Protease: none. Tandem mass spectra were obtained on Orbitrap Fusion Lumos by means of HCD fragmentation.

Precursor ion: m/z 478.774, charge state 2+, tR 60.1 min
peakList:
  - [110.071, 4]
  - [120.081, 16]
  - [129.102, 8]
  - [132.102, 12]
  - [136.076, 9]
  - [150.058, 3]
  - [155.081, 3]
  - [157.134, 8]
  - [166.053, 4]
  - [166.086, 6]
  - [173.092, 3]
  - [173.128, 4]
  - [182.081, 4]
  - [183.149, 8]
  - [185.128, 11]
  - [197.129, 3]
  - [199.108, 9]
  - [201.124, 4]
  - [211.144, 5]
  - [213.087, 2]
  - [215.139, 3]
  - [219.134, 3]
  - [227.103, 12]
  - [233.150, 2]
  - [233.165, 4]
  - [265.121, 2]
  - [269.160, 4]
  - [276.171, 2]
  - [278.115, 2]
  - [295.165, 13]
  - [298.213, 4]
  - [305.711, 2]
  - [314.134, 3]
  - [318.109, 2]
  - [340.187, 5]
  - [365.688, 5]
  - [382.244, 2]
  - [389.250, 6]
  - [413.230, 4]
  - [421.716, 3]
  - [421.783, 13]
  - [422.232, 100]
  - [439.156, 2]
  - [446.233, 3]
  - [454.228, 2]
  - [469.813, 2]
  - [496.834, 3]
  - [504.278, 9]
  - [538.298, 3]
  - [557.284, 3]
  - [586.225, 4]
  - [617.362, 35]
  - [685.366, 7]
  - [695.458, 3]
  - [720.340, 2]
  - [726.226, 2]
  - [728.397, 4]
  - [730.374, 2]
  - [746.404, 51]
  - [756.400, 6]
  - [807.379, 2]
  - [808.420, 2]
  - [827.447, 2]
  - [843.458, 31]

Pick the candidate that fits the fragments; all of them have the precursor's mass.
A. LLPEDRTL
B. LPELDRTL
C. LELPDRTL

Option B, LPELDRTL. How many b and y ions match? 9 for A, 11 for B and 7 for C.

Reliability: 99%
Annotation: y1 (132.102); a2 (183.149); int. PE-CO (199.108); b2 (211.144); y2-H2O (215.139); int. PE (227.103); y2 (233.150); b3 (340.187); y3 (389.250); b7++ (413.230); y7++ (422.232); y4 (504.278); y5 (617.362); y6-H2O (728.397); y6 (746.404); b7-NH3 (808.420); y7 (843.458)